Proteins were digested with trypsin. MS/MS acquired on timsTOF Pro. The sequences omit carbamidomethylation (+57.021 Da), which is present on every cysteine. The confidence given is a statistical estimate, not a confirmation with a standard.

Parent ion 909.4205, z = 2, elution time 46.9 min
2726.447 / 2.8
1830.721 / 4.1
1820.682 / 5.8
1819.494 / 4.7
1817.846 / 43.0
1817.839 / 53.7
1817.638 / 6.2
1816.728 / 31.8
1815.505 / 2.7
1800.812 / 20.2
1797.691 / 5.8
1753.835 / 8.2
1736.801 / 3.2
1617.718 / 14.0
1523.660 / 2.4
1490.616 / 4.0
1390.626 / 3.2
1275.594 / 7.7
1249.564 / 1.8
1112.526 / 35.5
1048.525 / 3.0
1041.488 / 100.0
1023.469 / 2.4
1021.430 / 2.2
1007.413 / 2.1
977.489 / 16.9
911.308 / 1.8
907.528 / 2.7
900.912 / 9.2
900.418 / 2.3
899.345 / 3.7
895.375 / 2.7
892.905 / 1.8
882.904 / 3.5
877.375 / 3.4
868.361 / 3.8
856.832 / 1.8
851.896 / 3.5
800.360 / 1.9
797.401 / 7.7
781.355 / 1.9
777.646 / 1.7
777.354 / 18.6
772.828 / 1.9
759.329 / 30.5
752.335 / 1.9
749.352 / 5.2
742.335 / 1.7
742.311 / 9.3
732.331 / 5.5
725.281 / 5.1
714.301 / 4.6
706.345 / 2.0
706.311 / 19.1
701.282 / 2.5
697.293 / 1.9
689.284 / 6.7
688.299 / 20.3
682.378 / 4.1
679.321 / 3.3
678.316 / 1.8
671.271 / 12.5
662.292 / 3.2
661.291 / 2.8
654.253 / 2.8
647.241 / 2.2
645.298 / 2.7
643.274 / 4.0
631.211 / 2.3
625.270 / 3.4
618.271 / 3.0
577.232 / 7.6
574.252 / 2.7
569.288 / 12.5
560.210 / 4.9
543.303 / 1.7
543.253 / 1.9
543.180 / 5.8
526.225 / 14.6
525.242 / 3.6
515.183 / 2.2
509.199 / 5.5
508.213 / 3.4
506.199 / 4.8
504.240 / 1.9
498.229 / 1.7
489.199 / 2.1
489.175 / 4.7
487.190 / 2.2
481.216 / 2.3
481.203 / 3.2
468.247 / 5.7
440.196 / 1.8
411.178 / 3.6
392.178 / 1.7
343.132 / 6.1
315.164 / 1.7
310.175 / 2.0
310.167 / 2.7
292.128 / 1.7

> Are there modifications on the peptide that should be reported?
Yes, list oxidation on M10.

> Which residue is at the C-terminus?
K, that is, lysine.

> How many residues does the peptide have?
The peptide has 17 residues.

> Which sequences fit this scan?
SIGGNNYAPM(+15.99)DITGTYK
Reliability: 99%

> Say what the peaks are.
310.175 y(2)+, 468.247 y(4)+, 569.288 y(5)+, 682.378 y(6)+, 797.401 y(7)+, 1041.488 y(9)+, 1112.526 y(10)+, 1275.594 y(11)+, 752.335 y(13)++, 1617.718 y(15)+, 315.164 b(4)+, 543.253 b(6)+, 706.311 b(7)+, 777.354 b(8)+, 1021.430 b(10)+, 1249.564 b(12)+, 977.489 y(9)-CH4SO+, 1023.469 y(9)-H2O+, 1048.525 y(10)-CH4SO+, 800.360 y(15)-H2O++, 525.242 b(6)-H2O+, 526.225 b(6)-NH3+, 688.299 b(7)-H2O+, 689.284 b(7)-NH3+, 759.329 b(8)-H2O+, 678.316 a(7)+, 749.352 a(8)+, 900.418 prec-H2O++, 900.912 prec-NH3++, 1817.839 prec+, 343.132 int(GGNN), 574.252 int(PM(+15.99)DIT)

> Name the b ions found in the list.
b4, b6, b7, b8, b10 and b12.

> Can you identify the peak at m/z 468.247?
m/z 468.247: y(4)+, the last 4 residues (GTYK), charge 1+.